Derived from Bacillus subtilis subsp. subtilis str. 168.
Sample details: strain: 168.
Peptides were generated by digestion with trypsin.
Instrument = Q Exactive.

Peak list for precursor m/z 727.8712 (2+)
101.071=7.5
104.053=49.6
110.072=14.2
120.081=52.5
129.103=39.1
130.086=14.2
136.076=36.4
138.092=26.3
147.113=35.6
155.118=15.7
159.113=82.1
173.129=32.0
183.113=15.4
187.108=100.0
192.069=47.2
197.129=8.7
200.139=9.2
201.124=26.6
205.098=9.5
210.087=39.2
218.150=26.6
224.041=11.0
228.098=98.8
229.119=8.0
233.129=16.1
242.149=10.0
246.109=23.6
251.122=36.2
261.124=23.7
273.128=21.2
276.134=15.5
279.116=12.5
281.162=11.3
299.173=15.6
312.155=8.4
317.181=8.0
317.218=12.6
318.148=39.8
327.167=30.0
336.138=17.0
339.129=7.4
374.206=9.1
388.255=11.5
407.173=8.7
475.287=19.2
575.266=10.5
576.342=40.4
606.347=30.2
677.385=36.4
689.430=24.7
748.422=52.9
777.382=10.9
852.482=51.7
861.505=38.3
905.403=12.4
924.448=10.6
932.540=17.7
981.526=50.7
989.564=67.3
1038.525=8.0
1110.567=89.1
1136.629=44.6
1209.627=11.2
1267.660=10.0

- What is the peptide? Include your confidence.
  GSTVEEYITSAVAK
Estimated probability: 99%
Alternative assignments: none found

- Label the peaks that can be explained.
  228.10 = b3-H2O, 1110.57 = y10, 852.48 = y8, 981.53 = y9, 576.34 = y6, 129.10 = y1-H2O, 136.08 = Imm-Y, 147.11 = y1, 327.17 = b4-H2O, 218.15 = y2, 201.12 = y2-NH3, 246.11 = b3, 475.29 = y5, 130.09 = y1-NH3, 317.22 = y3, 388.26 = y4, 1209.63 = y11, 242.15 = int AVA, 200.14 = y2-H2O

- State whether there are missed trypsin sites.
  Missed cleavages: none.

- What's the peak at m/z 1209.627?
  The peak at m/z 1209.627 is y11: the last 11 residues (VEEYITSAVAK), charge 1+.